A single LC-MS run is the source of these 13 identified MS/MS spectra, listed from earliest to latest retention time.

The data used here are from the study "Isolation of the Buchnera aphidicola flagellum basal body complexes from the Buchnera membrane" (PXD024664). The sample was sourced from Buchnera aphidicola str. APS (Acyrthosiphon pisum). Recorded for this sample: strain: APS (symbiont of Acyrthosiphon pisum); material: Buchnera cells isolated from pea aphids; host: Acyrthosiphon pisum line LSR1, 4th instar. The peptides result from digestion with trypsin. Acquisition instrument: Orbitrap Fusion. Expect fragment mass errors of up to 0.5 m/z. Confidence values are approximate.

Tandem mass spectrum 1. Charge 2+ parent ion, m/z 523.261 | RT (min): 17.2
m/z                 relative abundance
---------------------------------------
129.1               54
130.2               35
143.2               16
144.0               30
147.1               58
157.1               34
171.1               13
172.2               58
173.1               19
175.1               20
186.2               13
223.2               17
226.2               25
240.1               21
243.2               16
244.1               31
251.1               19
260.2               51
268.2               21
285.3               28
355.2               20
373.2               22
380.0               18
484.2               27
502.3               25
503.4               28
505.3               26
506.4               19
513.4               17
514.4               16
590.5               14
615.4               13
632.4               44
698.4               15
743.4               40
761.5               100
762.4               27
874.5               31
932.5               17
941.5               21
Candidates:
#1 NGLEENEIK [secure]
Modified residues: none; Formula: C43H72N12O18; Cleavages seen: 6 of 8
Fragment annotation: 147.1 = y1 | 260.2 = y2 | 503.4 = y4 | 632.4 = y5 | 761.5 = y6 | 874.5 = y7 | 172.2 = b2 | 285.3 = b3 | 129.1 = y1-H2O | 615.4 = y5-NH3 | 268.2 = b3-NH3 | 144.0 = a2 | 243.2 = y2-NH3 or y4-H2O^2+ | 762.4 = y6 isotope

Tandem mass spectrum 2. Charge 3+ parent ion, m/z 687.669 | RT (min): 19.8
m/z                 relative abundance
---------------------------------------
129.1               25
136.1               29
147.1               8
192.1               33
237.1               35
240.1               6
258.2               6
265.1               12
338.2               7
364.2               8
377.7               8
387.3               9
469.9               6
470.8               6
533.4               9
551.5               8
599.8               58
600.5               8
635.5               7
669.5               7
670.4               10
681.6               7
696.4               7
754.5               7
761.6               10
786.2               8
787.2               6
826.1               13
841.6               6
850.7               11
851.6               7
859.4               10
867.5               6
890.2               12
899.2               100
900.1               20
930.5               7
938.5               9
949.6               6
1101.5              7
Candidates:
#1 YTPQDREQLAYYKEEK [secure]
Modified residues: none; Formula: C92H137N23O31; Cleavages seen: 9 of 15
Fragment annotation: 147.1 = y1 | 533.4 = y4 | 696.4 = y5 | 859.4 = y6 | 930.5 = y7 | 786.2 = y12^2+ | 850.7 = y13^2+ | 899.2 = y14^2+ | 599.8 = y14^3+ | 265.1 = b2 | 761.6 = b6 | 129.1 = y1-H2O | 258.2 = y2-H2O | 387.3 = y3-H2O | 237.1 = a2 | 890.2 = b7 or y14-H2O^2+ | 136.1 = imm Y

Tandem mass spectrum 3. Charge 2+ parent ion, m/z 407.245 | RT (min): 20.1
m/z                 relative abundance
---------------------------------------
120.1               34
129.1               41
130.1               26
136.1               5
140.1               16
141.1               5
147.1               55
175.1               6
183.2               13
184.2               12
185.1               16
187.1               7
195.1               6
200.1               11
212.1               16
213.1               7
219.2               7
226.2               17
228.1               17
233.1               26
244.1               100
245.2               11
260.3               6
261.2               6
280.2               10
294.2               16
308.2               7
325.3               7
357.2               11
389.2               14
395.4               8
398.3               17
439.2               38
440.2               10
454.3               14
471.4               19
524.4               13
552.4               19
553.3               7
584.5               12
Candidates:
#1 QTINLPK [secure]
Modified residues: none; Formula: C36H64N10O11; Cleavages seen: 5 of 6
Fragment annotation: 147.1 = y1 | 244.1 = y2 | 357.2 = y3 | 471.4 = y4 | 584.5 = y5 | 129.1 = y1-H2O | 226.2 = y2-H2O | 212.1 = b2-H2O | 325.3 = b3-H2O | 439.2 = b4-H2O | 552.4 = b5-H2O | 398.3 = p-H2O^2+

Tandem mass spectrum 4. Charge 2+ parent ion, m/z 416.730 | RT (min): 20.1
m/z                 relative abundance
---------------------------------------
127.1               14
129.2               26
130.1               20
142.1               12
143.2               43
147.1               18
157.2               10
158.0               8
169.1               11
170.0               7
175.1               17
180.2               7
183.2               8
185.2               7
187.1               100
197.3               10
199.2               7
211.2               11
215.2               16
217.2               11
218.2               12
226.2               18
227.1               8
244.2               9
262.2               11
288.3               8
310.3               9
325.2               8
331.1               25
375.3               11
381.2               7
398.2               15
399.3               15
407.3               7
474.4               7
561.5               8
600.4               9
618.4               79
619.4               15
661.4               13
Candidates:
#1 DVGSVISR [secure]
Modified residues: none; Formula: C34H61N11O13; Cleavages seen: 6 of 7
Fragment annotation: 175.1 = y1 | 262.2 = y2 | 375.3 = y3 | 474.4 = y4 | 561.5 = y5 | 618.4 = y6 | 215.2 = b2 | 157.2 = y1-H2O | 600.4 = y6-H2O | 197.3 = b2-H2O | 187.1 = a2 | 244.2 = a3 or y2-H2O | 619.4 = y6 isotope

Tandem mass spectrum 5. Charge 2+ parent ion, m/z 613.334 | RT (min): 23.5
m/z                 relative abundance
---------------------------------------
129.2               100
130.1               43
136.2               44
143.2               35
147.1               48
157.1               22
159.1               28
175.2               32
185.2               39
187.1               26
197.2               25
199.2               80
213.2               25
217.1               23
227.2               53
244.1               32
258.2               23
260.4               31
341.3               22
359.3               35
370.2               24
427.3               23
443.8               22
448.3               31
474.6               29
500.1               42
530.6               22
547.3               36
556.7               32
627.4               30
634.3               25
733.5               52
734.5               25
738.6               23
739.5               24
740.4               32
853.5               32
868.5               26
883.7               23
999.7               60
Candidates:
#1 IIMEHNDLIK [secure]
Modified residues: none; Formula: C54H92N14O16S; Cleavages seen: 6 of 9
Fragment annotation: 147.1 = y1 | 260.4 = y2 | 739.5 = y6 | 868.5 = y7 | 999.7 = y8 | 500.1 = y8^2+ | 227.2 = b2 | 853.5 = b7 | 427.3 = b7^2+ | 129.2 = y1-H2O | 199.2 = a2

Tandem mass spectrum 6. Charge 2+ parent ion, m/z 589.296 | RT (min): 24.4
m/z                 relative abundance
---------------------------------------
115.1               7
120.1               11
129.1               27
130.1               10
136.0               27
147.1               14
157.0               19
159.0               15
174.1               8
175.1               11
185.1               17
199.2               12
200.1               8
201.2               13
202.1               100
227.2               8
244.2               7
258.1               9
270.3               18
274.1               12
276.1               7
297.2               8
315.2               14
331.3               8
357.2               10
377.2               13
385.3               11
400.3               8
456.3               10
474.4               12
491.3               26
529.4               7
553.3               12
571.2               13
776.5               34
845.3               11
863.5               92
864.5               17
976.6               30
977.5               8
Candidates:
#1 SNISWVNTEK [secure]
Modified residues: none; Formula: C51H80N14O18; Cleavages seen: 7 of 9
Fragment annotation: 147.1 = y1 | 276.1 = y2 | 377.2 = y3 | 491.3 = y4 | 776.5 = y6 | 863.5 = y7 | 976.6 = y8 | 202.1 = b2 | 315.2 = b3 | 129.1 = y1-H2O | 258.1 = y2-H2O | 185.1 = b2-NH3 | 297.2 = b3-H2O | 385.3 = b4-NH3 | 174.1 = a2 | 159.0 = imm W | 864.5 = y7 isotope | 977.5 = y8 isotope

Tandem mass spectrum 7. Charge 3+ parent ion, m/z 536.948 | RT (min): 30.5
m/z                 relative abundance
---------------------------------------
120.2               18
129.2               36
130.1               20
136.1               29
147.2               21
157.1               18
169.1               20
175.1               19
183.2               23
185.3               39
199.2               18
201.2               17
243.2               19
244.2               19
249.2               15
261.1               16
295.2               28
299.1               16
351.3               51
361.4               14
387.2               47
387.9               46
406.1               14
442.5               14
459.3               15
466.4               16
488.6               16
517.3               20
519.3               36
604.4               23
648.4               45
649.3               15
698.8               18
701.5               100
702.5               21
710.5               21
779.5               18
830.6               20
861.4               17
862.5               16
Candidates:
#1 KNYEIMEPSSIGLK [secure]
Modified residues: none; Formula: C71H117N17O23S; Cleavages seen: 6 of 13
Fragment annotation: 147.2 = y1 | 604.4 = y6 | 701.5 = y7 | 351.3 = y7^2+ | 830.6 = y8 | 243.2 = b2 | 648.4 = b5 | 779.5 = b6 | 129.2 = y1-H2O | 517.3 = b4-H2O or y5 | 136.1 = imm Y | 649.3 = b5 isotope | 702.5 = y7 isotope

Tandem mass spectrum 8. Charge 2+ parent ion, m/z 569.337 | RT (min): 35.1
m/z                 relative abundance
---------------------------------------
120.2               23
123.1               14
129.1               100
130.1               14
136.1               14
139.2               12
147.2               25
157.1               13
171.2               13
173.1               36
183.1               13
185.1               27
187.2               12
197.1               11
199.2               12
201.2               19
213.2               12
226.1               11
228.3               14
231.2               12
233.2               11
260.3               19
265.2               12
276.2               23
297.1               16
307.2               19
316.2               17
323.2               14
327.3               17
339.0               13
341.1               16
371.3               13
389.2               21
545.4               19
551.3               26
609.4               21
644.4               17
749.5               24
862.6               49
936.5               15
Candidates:
#1 FKINFVELK [secure]
Modified residues: none; Formula: C56H88N12O13; Cleavages seen: 3 of 8
Fragment annotation: 147.2 = y1 | 260.3 = y2 | 862.6 = y7 | 276.2 = b2 | 129.1 = y1-H2O | 371.3 = b3-H2O or y3-H2O | 389.2 = y3 or b3 | 749.5 = y6 or b6

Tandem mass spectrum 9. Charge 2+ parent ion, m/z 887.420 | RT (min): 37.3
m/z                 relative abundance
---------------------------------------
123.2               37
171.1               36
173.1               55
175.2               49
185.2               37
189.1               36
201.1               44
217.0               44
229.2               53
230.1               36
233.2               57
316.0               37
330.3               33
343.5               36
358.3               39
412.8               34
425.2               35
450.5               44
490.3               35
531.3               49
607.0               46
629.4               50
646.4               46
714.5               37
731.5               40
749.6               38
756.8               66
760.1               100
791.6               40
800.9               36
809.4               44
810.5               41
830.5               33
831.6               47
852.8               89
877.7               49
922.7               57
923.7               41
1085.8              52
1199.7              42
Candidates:
#1 LDTSSANYLYDNIER [secure]
Modified residues: none; Formula: C76H116N20O29; Cleavages seen: 9 of 14
Fragment annotation: 175.2 = y1 | 531.3 = y4 | 646.4 = y5 | 809.4 = y6 | 922.7 = y7 | 1085.8 = y8 | 1199.7 = y9 | 229.2 = b2 | 330.3 = b3 | 201.1 = a2 | 923.7 = y7 isotope

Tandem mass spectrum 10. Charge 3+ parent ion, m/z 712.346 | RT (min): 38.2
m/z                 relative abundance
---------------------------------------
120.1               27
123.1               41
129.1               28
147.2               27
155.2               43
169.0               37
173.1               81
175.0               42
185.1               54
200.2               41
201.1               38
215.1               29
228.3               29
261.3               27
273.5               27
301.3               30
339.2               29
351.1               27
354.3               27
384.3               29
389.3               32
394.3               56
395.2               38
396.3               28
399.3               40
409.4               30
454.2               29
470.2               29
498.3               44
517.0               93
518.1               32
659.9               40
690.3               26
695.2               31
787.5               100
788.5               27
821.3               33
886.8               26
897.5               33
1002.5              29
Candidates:
#1 TVSTISNAMDISQPNNWTR [probable]
Modified residues: none; Formula: C89H143N27O32S; Cleavages seen: 5 of 18
Fragment annotation: 175.0 = y1 | 690.3 = y5 | 787.5 = y6 | 394.3 = y6^2+ | 1002.5 = y8 | 389.3 = b4 | 173.1 = a2 | 788.5 = y6 isotope

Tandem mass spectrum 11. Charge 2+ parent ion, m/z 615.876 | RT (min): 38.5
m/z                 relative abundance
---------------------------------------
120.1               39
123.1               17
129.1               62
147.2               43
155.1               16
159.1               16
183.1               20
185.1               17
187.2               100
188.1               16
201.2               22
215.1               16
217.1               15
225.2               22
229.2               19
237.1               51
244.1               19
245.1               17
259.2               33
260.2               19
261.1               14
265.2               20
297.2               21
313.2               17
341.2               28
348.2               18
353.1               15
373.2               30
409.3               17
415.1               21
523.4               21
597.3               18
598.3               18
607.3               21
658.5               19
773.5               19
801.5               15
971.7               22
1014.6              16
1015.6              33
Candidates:
#1 KGPFIDISLLK [secure]
Modified residues: none; Formula: C59H99N13O15; Cleavages seen: 6 of 10
Fragment annotation: 147.2 = y1 | 373.2 = y3 | 801.5 = y7 | 523.4 = y9^2+ | 658.5 = b6 | 971.7 = b9 | 129.1 = y1-H2O | 265.2 = b3-H2O | 120.1 = imm F

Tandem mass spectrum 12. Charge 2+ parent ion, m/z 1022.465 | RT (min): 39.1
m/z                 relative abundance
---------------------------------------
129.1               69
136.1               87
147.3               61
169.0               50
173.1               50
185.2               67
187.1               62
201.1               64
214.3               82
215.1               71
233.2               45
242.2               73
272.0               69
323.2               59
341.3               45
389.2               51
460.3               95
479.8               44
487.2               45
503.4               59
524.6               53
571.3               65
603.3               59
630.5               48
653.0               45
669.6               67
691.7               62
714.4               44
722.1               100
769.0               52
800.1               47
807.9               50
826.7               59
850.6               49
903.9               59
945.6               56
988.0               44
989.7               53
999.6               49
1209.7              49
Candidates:
#1 QIVYAFLGDGEM(ox)DEPESK [probable]
Modified residues: oxidation on M12; Formula: C89H134N20O33S; Cleavages seen: 5 of 17
Fragment annotation: 147.3 = y1 | 460.3 = y4 | 1209.7 = y11 | 242.2 = b2 | 341.3 = b3 | 129.1 = y1-H2O | 323.2 = b3-H2O | 214.3 = a2 | 136.1 = imm Y

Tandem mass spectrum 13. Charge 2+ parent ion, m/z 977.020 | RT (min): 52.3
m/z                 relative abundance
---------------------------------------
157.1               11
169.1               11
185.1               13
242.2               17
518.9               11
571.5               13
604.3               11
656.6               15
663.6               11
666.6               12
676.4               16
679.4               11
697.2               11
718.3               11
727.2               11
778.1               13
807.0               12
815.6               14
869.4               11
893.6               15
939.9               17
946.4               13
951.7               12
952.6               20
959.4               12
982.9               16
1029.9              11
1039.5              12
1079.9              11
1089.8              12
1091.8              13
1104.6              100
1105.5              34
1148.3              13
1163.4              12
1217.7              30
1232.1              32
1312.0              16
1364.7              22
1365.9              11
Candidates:
#1 ALGVTFFLPESDTLSISR [probable]
Modified residues: none; Formula: C89H141N21O28; Cleavages seen: 8 of 17
Fragment annotation: 676.4 = y6 | 1104.6 = y10 | 1217.7 = y11 | 1364.7 = y12 | 807.0 = y14^2+ | 185.1 = b2 | 242.2 = b3 | 946.4 = b9 | 571.5 = b6-H2O | 718.3 = b7-H2O | 157.1 = y1-H2O or a2 | 1105.5 = y10 isotope | 1365.9 = y12 isotope